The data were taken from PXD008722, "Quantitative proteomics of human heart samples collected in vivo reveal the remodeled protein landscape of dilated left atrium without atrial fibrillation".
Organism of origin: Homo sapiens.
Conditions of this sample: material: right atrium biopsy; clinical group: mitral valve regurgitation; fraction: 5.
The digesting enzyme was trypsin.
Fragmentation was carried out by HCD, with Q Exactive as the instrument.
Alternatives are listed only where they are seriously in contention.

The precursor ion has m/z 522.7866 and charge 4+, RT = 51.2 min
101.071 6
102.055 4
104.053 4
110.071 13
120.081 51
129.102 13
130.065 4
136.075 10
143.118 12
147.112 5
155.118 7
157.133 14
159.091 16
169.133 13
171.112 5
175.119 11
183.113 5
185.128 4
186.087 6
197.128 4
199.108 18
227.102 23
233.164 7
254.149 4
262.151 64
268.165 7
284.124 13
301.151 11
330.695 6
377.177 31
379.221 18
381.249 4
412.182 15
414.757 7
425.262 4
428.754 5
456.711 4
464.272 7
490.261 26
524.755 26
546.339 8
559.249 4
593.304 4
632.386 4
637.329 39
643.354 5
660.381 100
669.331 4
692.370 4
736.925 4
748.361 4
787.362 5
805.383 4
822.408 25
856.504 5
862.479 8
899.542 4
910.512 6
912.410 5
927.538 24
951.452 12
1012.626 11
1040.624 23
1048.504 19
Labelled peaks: 660.381 -> b5+, 262.151 -> y2+, 120.081 -> imm F, 637.329 -> y5+, 377.177 -> y3+, 524.755 -> y9++, 490.261 -> y4+, 822.408 -> y7+, 927.538 -> b8+, 1040.624 -> b9+, 227.102 -> int. PE, 1048.504 -> y9+, 199.108 -> int. PE-CO, 379.221 -> b6++, 412.182 -> int. PEGQ, 157.133 -> int. AI-CO, 169.133 -> int. PV-CO, 284.124 -> int. PEG, 951.452 -> y8+, 143.118 -> int. VA-CO, 175.119 -> y1+, 1012.626 -> a9+, 136.075 -> imm Y, 546.339 -> b4+, 464.272 -> b8++, 268.165 -> int. PVA, 910.512 -> b8-NH3+, 330.695 -> b5++, 101.071 -> imm Q, 186.087 -> int. GQ, 643.354 -> b5-NH3+, 856.504 -> b7+, 171.112 -> int. VA, 428.754 -> b7++, 748.361 -> y6-NH3+, 381.249 -> int. PVAI, 899.542 -> a8+, 632.386 -> a5+, 197.128 -> int. PV, 185.128 -> int. AI, 102.055 -> imm E, 559.249 -> int. PEGQF, 805.383 -> y7-NH3+
Peptide: YRILNPVAIPEGQFIDSR
How sure: high, 99%
Monoisotopic mass: 2087.1164 Da | Intensity explained: 84% | Bond coverage: 13 of 17 | Species: Homo sapiens | Order not fixed by the main ion series: Y1-L4, G12-Q13